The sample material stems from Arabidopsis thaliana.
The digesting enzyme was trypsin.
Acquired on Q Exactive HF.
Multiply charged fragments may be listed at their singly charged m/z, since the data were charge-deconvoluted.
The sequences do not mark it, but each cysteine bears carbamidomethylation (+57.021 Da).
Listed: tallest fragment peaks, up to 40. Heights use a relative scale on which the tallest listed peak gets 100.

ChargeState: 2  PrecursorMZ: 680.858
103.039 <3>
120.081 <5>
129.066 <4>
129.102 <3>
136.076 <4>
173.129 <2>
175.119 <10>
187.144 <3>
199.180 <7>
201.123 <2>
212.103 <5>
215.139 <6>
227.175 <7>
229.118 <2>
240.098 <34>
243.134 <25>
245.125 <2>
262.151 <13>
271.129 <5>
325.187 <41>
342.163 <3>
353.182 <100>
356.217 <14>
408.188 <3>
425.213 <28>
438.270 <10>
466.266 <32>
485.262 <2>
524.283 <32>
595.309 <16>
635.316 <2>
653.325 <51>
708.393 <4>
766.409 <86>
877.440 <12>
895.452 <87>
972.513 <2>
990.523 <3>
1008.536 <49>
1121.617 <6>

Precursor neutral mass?
A neutral mass of 1359.701 Da follows from (m/z − 1.00728) × 2.

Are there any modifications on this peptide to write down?
Yes, list cyclisation to pyroglutamate on the N-terminus.

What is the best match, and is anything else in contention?
[Gln->pyro-Glu]-QQILELEVYSR, probability 99%

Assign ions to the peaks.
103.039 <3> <?>
120.081 <5> <?>
129.066 <4> <?>
129.102 <3> <?>
136.076 <4> <imm Y>
173.129 <2> <?>
175.119 <10> <y1+>
187.144 <3> <?>
199.180 <7> <internal IL-CO>
201.123 <2> <internal EV-CO>
212.103 <5> <a2+>
215.139 <6> <internal LE-CO>
227.175 <7> <internal IL>
229.118 <2> <internal EV>
240.098 <34> <b2+>
243.134 <25> <internal LE>
245.125 <2> <y2-NH3+>
262.151 <13> <y2+>
271.129 <5> <?>
325.187 <41> <a3+>
342.163 <3> <?>
353.182 <100> <b3+>
356.217 <14> <internal ILE>
408.188 <3> <y3-NH3+>
425.213 <28> <y3+>
438.270 <10> <a4+>
466.266 <32> <b4+>
485.262 <2> <internal LELE>
524.283 <32> <y4+>
595.309 <16> <b5+>
635.316 <2> <y5-H2O+>
653.325 <51> <y5+>
708.393 <4> <b6+>
766.409 <86> <y6+>
877.440 <12> <y7-H2O+>
895.452 <87> <y7+>
972.513 <2> <?>
990.523 <3> <y8-H2O+>
1008.536 <49> <y8+>
1121.617 <6> <y9+>

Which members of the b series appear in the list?
b2, b3, b4, b5 and b6.

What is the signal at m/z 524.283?
The annotation at m/z 524.283 is y4+, which stands for the last 4 residues (VYSR), charge 1+.

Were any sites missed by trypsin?
There are none.

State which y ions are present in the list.
y1, y2, y3, y4, y5, y6, y7, y8 and y9.